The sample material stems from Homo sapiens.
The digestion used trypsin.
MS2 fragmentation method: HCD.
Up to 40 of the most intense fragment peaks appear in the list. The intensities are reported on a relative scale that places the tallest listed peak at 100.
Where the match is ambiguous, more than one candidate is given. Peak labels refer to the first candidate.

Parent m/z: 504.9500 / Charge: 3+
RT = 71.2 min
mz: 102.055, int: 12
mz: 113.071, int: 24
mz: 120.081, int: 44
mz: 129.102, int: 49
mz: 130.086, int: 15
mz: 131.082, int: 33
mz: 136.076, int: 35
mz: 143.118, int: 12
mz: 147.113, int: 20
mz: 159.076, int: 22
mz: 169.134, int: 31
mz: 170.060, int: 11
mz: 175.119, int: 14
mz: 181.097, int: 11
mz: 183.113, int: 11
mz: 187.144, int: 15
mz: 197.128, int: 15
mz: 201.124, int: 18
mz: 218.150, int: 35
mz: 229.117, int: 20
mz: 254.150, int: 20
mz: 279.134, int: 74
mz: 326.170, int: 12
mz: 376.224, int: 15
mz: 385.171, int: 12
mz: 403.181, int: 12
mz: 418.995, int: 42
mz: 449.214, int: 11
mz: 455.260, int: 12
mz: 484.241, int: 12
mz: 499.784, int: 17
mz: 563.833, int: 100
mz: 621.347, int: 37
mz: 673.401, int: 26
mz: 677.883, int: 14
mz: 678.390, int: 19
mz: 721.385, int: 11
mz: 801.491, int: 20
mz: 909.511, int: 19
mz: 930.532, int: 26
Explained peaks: y1+ +K 147.113 | y2+ +A 218.150 | y6+ 673.401 | y7+ +K 801.491 | y8+ +E 930.532 | y10++ +PV 563.833 | y11++ +D 621.347 | y12++ +L 677.883 | b2+ +GT 159.076 | b5+ +LDP 484.241 | y1-H2O+ 129.102 | y1-NH3+ 130.086 | y2-NH3+ 201.124 | b3-H2O+ 254.150 | a2+ 131.082 | PV-CO internal 169.134 | PV internal 197.128 | LD internal 229.117 | LDP internal 326.170 | imm E 102.055 | y12++ iso1 678.390
Sequence: GTLDPVEKALRDAK
Confidence in the match: 99%
Alternative assignments: n/a
PTMs: none | Molecular formula: C65H113N19O22 | Calculated mass: 1511.8308 Da | Error: -1.7 ppm | Cleavages seen: 9 of 13 | Residues the ladder does not order: G1-T2, A9-D12